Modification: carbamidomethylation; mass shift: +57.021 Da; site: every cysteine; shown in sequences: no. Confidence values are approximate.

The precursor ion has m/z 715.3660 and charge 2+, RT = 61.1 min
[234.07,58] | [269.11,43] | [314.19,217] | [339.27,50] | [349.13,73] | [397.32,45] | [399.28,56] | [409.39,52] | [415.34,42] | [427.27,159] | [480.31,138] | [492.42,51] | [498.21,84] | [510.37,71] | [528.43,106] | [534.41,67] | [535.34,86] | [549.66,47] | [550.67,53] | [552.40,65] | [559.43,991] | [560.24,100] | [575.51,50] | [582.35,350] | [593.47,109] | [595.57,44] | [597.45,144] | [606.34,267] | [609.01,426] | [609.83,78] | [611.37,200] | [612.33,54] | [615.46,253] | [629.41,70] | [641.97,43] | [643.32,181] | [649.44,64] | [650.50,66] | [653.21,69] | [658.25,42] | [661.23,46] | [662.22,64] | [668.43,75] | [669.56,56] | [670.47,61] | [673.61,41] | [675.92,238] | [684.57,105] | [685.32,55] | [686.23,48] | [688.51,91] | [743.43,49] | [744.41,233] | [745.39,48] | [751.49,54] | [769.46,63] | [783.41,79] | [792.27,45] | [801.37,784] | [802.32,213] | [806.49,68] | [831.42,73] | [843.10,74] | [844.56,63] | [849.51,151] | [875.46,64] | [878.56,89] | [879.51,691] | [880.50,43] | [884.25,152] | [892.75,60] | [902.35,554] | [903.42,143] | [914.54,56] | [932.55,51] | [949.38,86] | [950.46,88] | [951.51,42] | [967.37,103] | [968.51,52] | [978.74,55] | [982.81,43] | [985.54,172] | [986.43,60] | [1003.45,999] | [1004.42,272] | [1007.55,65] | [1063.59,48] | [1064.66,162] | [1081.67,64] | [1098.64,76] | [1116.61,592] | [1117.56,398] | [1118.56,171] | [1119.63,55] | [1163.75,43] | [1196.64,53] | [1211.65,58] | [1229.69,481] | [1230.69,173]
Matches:
#1 TVIITTGTYMDSK | 99%
Modified residues: none | Calculated monoisotopic mass: 1428.7170 Da | Precursor error: +0.3 ppm | Share of listed intensity explained: 53% | Bonds covered: 10 of 12 | Protein: tRNA uridine 5-carboxymethylaminomethyl modification enzyme MnmG (mnmG, Q602E7) | Residues: 155-167 | Species: Mesomycoplasma hyopneumoniae | Order taken from the database: T1-V2, S12-K13
Peak identities:
1003.45  y(9)
801.37  y(7)
1116.61  y(10)
902.35  y(8)
1229.69  y(11)
1117.56  y(10) isotope
1004.42  y(9) isotope
606.34  y(11)-18(2+)
615.46  y(11)(2+)
744.41  y(6)
314.19  b(3)
802.32  y(7) isotope
611.37  b(6)-18
643.32  y(5)
1230.69  y(11) isotope
985.54  y(9)-18
427.27  b(4)
903.42  y(8) isotope
480.31  y(4)
528.43  b(5)
950.46  b(9)
783.41  y(7)-18
668.43  b(7)-18
349.13  y(3)
510.37  b(5)-18
629.41  b(6)
1081.67  b(10)
769.46  b(8)-18
234.07  y(2)
1211.65  y(11)-18
399.28  a(4)
612.33  b(6)-18 isotope
1196.64  b(11)
409.39  b(4)-18
932.55  b(9)-18
745.39  y(6) isotope
1063.59  b(10)-18
951.51  b(9) isotope

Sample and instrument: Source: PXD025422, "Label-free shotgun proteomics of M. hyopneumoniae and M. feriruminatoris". Species in the dataset: Mesomycoplasma hyopneumoniae 232 and Mycoplasma feriruminatoris. The protease here was trypsin. The instrument in this experiment was LTQ Orbitrap Velos; ions were fragmented by CID. Fragment m/z values are accurate only to about 0.5.